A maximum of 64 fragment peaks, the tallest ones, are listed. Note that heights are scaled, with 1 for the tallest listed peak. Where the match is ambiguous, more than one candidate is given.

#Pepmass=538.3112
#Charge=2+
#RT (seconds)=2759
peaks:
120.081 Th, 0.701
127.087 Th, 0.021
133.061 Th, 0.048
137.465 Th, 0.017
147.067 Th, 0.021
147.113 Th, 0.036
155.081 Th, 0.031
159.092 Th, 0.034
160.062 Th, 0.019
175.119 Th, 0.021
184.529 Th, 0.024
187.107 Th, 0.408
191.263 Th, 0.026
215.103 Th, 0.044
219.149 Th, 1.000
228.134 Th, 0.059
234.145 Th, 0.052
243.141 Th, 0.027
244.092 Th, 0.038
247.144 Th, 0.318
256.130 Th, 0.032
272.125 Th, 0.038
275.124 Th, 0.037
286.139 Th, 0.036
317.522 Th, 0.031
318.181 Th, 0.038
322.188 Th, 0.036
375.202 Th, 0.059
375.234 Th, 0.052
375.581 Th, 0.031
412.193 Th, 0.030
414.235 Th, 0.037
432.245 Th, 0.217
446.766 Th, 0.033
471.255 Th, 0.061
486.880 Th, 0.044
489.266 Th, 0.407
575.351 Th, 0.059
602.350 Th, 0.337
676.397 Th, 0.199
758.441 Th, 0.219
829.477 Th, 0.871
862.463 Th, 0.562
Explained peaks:
147.113 y(1) +K
234.145 y(2) +S
432.245 y(4) +PT
489.266 y(5) +G
602.350 y(6) +L
758.441 y(8) +GV
829.477 y(9) +A
247.144 b(2) +FV
318.181 b(3) +A
375.202 b(4) +G
414.235 y(4)-H2O
471.255 y(5)-H2O
219.149 a(2)
127.087 internal GP-CO
155.081 internal GP
228.134 internal VAG
256.130 internal GPT
286.139 internal PTS
120.081 immonium F
Shortlist:
#1 FVAGVLGPTSK, 0.99
Modifications: none
Elemental formula: C50H82N12O14
Error: +0.5 ppm
From protein: Methionine synthase (THSYN_04930, A0A2K8U5P9)
Species: Candidatus Thiodictyon

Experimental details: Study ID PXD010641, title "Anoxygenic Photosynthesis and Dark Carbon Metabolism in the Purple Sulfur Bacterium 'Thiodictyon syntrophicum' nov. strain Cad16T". The biological source of the sample is Candidatus Thiodictyon syntrophicum str. Cad16. Proteolysis: trypsin. MS instrument: Q Exactive | fragmentation: HCD.